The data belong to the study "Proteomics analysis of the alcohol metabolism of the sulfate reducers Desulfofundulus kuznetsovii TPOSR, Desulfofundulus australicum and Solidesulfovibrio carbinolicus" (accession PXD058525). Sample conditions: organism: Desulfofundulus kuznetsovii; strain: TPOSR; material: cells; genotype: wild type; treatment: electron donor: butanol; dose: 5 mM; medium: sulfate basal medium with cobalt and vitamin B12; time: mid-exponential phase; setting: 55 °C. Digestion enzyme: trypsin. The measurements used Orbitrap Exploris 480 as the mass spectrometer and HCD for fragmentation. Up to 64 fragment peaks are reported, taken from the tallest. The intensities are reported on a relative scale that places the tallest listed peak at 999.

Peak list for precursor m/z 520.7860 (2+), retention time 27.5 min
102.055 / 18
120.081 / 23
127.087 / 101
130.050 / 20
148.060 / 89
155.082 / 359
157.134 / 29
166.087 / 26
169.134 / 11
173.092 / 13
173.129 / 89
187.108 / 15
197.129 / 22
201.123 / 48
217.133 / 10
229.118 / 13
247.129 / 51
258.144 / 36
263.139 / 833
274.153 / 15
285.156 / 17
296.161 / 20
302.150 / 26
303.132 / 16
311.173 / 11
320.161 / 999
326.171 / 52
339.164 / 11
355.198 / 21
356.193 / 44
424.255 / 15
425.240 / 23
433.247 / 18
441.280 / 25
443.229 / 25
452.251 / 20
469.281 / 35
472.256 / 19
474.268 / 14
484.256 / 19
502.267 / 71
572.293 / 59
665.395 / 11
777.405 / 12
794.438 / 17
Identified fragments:
mz,ion
102.055,imm. E
130.050,y1-H2O
148.060,y1
157.134,a2
229.118,y2-H2O
247.129,y2
339.164,b4-NH3
356.193,b4
441.280,a5
452.251,b5-NH3
469.281,b5
572.293,y5
665.395,b7
777.405,b8-NH3
794.438,b8
Best match: AIGNIPVEVE - highly likely
Chemical formula: C46H77N11O16
Precursor mass error: +2.4 ppm
Intensity explained: 13%
Backbone bonds with an ion: 5 of 9
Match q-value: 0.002